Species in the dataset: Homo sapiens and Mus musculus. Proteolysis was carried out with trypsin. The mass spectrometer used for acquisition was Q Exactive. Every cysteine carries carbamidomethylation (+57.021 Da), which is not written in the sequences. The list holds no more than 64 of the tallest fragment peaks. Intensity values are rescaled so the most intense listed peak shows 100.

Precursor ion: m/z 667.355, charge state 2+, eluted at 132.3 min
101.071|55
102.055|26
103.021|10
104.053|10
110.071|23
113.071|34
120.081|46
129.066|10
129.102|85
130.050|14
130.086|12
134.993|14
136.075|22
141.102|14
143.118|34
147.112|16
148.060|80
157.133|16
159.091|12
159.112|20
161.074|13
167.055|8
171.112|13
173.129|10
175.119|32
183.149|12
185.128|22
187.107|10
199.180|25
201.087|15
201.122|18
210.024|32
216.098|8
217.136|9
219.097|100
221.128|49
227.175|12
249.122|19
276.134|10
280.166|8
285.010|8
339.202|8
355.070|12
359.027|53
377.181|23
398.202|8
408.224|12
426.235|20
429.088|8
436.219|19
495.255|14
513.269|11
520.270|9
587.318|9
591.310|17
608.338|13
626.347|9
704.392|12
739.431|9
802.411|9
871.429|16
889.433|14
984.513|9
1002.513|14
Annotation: y1 (148.060), y2 (219.097), b2 (249.122), b3 (377.181), b5 (587.318), b7 (802.411), b8 (889.433), b9 (1002.513), y1-H2O (130.050), y2-H2O (201.087), b8-H2O (871.429), b9-H2O (984.513), a2 (221.128), int QPL (339.202), int QPLS (426.235), int PLSQS (513.269), int PLSQSL (626.347), immonium Q (101.071), immonium E (102.055), immonium F (120.081)
ID: TFQPLSQSLLAE
Confidence: very strong, 99%
Modifications: none; Chemical formula: C60H96N14O20; Cleavages seen: 8 of 11; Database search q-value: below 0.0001; Protein's organism: Homo sapiens